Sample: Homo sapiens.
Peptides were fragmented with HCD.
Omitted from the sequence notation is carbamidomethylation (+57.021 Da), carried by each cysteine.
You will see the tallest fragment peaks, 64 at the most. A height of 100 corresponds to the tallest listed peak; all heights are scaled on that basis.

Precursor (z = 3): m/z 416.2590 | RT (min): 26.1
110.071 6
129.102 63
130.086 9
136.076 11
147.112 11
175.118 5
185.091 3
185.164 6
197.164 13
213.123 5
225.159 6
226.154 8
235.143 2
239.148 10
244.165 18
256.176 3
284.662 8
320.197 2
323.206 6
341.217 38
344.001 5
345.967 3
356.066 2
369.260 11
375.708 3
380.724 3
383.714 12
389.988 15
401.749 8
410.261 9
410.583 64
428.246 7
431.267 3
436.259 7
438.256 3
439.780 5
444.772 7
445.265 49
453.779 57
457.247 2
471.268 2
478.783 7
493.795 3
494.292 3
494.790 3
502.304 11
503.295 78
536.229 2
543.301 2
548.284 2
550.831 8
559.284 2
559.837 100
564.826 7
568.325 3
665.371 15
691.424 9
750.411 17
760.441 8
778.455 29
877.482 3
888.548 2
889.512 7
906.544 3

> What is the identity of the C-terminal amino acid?
K, lysine.

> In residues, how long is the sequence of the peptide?
Length: 11 residues.

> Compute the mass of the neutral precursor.
A neutral mass of 1245.755 Da follows from (m/z − 1.00728) × 3.

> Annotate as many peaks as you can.
ion	m/z
y(1)-H2O	129.102
y(1)-NH3	130.086
y(1)	147.112
SP internal	185.091
b(2)-NH3	225.159
y(2)-H2O	226.154
y(2)	244.165
VR internal	256.176
y(3)-H2O	323.206
y(3)	341.217
LVR internal	369.260
y(7)^2	375.708
b(7)-NH3^2	401.749
b(7)^2	410.261
precursor-NH3^3	410.583
y(4)	428.246
b(8)-H2O^2	444.772
b(8)-NH3^2	445.265
b(8)^2	453.779
b(9)-NH3^2	493.795
y(9)-H2O^2	494.292
y(9)-H2O^2 iso1	494.790
b(9)^2	502.304
y(9)^2	503.295
b(10)^2	550.831
y(10)^2	559.837
y(7)	750.411
b(8)-H2O	888.548
b(8)	906.544

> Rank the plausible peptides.
KLVRPPQSPPK - confident, 99%